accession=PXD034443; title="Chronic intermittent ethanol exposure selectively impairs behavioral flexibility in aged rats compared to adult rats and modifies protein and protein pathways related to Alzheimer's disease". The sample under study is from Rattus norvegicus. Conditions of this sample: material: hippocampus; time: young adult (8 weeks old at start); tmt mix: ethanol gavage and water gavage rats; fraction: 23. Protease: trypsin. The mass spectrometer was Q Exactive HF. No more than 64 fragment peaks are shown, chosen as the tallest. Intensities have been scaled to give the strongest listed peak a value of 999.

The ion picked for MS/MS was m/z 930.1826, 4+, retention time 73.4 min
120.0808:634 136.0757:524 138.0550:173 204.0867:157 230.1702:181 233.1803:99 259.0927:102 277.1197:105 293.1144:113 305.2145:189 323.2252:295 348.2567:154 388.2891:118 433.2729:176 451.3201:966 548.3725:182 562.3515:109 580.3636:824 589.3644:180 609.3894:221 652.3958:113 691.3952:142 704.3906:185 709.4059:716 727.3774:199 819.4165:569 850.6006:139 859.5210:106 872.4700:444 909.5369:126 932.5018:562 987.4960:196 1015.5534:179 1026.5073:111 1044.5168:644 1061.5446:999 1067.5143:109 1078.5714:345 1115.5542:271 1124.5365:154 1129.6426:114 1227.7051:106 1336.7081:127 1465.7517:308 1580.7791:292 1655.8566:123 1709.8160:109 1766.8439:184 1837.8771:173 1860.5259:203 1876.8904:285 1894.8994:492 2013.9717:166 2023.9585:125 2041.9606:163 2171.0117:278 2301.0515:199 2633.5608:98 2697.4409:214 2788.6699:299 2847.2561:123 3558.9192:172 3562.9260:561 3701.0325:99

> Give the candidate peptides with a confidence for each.
QGVDDIEK[TMTpro]FEDEGAGFEESSEAGDYEEK[TMTpro], very strong

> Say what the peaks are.
ion	m/z
imm F	120.0808
imm Y	136.0757
internal EE	259.0927
internal FE	277.1197
internal YE	293.1144
whole tag	305.2145
y1	451.3201
y2-18	562.3515
y2	580.3636
y3-18	691.3952
y3	709.4059
y4	872.4700
y5	987.4960
y6-18	1026.5073
y6	1044.5168
y7	1115.5542
b9	1336.7081
b10	1465.7517
b11	1580.7791
b12	1709.8160
b13	1766.8439
b14	1837.8771
b15-18	1876.8904
b15	1894.8994
a16	2013.9717
b16-18	2023.9585
b16	2041.9606
b17	2171.0117